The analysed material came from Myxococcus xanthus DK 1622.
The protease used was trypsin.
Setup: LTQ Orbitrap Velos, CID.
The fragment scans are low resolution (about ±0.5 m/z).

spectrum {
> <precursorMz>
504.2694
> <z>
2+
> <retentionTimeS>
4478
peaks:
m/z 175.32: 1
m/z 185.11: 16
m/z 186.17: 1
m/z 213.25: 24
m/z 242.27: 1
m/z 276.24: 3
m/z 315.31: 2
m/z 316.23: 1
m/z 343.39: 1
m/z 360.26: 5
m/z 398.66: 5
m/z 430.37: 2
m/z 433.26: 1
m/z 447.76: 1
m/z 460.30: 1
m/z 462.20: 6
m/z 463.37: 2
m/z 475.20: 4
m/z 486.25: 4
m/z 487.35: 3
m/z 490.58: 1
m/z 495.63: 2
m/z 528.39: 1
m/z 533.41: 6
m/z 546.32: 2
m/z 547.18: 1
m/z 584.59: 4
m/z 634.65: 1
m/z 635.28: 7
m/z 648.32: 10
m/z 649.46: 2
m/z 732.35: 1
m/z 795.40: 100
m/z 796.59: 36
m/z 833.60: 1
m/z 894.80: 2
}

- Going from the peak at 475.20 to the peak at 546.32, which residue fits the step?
  Spacing 71.12 -> alanine (A), residue mass 71.04.

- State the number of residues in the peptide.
  It contains 8 residues.

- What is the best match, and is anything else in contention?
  {"IVFDAWTR": "confident"}

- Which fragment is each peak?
  276.24 → y2
462.20 → y3
533.41 → y4
648.32 → y5
795.40 → y6
213.25 → b2
360.26 → b3
475.20 → b4
546.32 → b5
185.11 → a2
463.37 → y3 iso1
547.18 → b5 iso1
649.46 → y5 iso1
796.59 → y6 iso1

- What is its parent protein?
  Activator of Hsp90 ATPase homologue 1/2-like C-terminal domain-containing protein (MXAN_6276, Q1CYX0), residues 35 to 42.

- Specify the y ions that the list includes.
  y2, y3, y4, y5 and y6.